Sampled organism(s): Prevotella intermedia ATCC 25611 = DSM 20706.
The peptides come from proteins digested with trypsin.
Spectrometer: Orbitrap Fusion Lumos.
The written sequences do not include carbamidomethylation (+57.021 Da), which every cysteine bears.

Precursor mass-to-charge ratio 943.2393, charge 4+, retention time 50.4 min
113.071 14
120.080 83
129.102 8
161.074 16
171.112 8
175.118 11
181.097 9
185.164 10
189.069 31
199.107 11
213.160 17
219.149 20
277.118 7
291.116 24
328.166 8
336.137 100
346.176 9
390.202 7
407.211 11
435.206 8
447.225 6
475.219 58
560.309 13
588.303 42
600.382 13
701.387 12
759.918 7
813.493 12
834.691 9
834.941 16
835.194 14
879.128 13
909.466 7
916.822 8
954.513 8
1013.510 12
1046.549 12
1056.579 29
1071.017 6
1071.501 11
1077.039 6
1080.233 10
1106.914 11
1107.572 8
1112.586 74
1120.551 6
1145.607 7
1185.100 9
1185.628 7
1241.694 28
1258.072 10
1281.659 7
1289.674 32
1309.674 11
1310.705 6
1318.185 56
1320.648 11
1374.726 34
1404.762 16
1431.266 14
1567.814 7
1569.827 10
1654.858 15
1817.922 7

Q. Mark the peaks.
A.
175.118	y1 +R
600.382	y5
813.493	y7 +NV
1056.579	y9 +NE
1241.694	y11 +GK
1404.762	y12 +Y
1567.814	y13 +Y
1654.858	y14 +S
1817.922	y15 +Y
909.466	y15++
1013.510	y17++ +HA
1071.017	y18++ +D
1120.551	y19++ +V
1318.185	y23++
879.128	y23+++
1374.726	y24++ +I
916.822	y24+++
1431.266	y25++ +I
954.513	y25+++
1046.549	y27+++ +FE
1080.233	y28+++ +T
1112.586	y29+++ +P
1145.607	y30+++ +V
189.069	b2 +GM
336.137	b3 +F
435.206	b4 +V
1309.674	y23-NH3++
161.074	a2
407.211	a4
171.112	internal IG
181.097	internal PT-H2O
199.107	internal PT
277.118	internal FE
328.166	internal PTF-H2O
346.176	internal PTF
390.202	internal FEI
475.219	internal PTFE
588.303	internal PTFEI
701.387	internal PTFEII
120.080	imm F

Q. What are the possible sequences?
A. {"GMFVPTFEIIGPIKVDHAYSYYGKNENVAQLLR": "firm"}

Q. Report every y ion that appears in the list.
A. y1, y5, y7, y9, y11, y12, y13, y14, y15, y17, y18, y19, y23, y24, y25, y27, y28, y29 and y30.

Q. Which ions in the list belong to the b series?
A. b2, b3 and b4.